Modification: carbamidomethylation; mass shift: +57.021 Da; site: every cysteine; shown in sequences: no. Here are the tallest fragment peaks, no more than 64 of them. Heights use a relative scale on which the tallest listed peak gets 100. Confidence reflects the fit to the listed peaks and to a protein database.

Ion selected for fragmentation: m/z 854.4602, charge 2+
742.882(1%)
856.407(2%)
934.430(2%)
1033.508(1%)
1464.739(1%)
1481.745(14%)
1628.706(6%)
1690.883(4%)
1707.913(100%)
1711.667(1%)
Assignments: 1707.913 precursor, 1481.745 y12, 934.430 y8, 1033.508 y9, 1464.739 y12-17
Plausible peptides:
1. LLPHK(+86.04)VFEGNRPTN | 40%
Neutral mass: 1706.906 Da

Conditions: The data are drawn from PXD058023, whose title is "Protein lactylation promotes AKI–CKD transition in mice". Derived from Mus musculus. Experimental condition: material: kidney. Proteins were digested with trypsin. Instrument for these spectra: timsTOF Pro. Note that fragments of known charge are reported as if singly charged.